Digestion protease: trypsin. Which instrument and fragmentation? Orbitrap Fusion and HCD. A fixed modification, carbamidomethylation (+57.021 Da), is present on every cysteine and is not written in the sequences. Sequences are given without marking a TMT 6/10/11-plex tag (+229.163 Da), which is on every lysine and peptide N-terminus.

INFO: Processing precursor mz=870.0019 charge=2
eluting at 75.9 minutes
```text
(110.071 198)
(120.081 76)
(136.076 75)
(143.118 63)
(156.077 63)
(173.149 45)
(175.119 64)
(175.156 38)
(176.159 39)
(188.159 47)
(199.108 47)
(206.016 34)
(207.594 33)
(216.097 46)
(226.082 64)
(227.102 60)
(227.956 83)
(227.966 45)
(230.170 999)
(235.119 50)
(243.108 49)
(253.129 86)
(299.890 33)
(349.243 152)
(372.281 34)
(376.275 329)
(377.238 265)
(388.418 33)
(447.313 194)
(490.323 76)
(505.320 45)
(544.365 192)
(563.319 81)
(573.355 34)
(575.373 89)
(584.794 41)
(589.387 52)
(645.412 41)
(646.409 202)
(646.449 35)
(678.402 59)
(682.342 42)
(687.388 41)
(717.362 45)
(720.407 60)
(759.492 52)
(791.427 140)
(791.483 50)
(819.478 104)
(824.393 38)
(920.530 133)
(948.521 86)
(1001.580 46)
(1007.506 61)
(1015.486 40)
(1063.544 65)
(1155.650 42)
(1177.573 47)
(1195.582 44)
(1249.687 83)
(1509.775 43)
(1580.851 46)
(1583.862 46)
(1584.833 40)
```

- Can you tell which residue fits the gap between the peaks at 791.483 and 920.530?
  The peaks are 129.047 apart, matching glutamate (E) with residue mass 129.043.

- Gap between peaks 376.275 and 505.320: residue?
  The gap amounts to 129.045; the matching residue is glutamate (E) at residue mass 129.043.

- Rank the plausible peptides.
  FITSLEVNTEK
Reliability: 0.99
Not ruled out: none

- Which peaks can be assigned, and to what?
  376.275,y1
505.320,y2
720.407,y4
819.478,y5
948.521,y6
1249.687,y9
377.238,b1
490.323,b2
678.402,b4
791.483,b5
920.530,b6
573.355,b3-18
1001.580,b7-18
349.243,a1
120.081,imm(F)
230.170,intact tag

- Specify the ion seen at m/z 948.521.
  m/z 948.521 is assigned as y6, that is, the last 6 residues (EVNTEK), charge 1+.